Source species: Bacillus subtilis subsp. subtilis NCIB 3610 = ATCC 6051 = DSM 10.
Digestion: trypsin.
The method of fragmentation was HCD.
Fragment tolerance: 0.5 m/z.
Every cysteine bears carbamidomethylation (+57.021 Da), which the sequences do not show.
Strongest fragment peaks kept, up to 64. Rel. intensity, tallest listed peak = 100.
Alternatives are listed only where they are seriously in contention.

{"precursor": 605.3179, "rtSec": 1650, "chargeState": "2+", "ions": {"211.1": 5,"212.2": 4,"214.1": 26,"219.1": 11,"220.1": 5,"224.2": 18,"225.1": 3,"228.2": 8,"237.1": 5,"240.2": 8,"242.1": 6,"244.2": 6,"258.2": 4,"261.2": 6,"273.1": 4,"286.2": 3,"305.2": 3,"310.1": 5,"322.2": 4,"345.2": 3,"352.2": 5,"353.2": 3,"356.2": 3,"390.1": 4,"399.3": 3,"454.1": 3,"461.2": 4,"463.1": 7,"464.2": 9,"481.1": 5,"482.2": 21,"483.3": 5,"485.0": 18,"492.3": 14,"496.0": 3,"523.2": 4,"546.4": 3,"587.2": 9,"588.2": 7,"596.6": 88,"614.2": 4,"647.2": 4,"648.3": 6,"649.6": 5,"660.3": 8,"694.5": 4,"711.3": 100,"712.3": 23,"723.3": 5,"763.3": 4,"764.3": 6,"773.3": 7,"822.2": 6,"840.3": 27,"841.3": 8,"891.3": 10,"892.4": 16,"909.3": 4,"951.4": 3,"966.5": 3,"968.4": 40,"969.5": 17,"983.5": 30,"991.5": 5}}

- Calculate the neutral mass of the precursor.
  1208.621 Da, the result of (m/z minus 1.00728) times 2.

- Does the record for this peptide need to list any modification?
  None.

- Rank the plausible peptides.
  QIKEPEYFR
Match probability: 99%

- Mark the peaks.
  214.1	a2
224.2	b2-H2O
242.1	b2
322.2	y2
352.2	b3-H2O
481.1	b4-H2O
482.2	b4-NH3
483.3	b4-NH3 M+1
485.0	y7²⁺
596.6	prec-H2O²⁺
614.2	y4
711.3	y5
712.3	y5 M+1
840.3	y6
841.3	y6 M+1
951.4	y7-NH3
968.4	y7
969.5	y7 M+1

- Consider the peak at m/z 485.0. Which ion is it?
  What appears at m/z 485.0 is y7²⁺, namely the last 7 residues (KEPEYFR), charge 2+.

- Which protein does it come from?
  Uncharacterized protein YxbB (yxbB, P46326), residues 156 to 164.